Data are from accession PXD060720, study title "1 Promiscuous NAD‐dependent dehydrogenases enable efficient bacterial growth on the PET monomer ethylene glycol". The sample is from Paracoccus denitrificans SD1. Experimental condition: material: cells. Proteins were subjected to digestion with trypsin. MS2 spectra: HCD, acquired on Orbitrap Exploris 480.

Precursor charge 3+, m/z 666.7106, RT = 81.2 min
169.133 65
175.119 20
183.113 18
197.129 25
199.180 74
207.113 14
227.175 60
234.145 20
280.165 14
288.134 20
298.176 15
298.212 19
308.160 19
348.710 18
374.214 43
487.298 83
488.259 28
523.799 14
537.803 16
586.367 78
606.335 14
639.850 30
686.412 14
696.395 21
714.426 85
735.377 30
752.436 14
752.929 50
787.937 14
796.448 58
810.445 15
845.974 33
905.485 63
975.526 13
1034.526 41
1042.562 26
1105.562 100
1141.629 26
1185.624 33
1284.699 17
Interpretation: (-17.03)-QVPVTVLHVDNVQVIAQR - 99%
Formula: C89H148N26O26; Theoretical neutral mass: 1997.1058 Da; Precursor mass error: +2.1 ppm; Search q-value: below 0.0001; Protein: Large ribosomal subunit protein uL3 (rplC, A1B027); Position in protein: 23-40; Measured neutral mass: 1997.110 Da
Annotated peaks: 169.13 -> internal-VP-CO, 175.12 -> y1, 183.11 -> a2, 197.13 -> internal-VP, 280.17 -> a3, 298.18 -> internal-PVT, 308.16 -> b3, 374.21 -> y3, 487.30 -> y4, 586.37 -> y5, 639.85 -> y11++, 696.40 -> y12++, 714.43 -> y6, 787.94 -> y14-NH3++, 796.45 -> y14++, 1042.56 -> y9, 1141.63 -> y10, 1185.62 -> b11, 1284.70 -> b12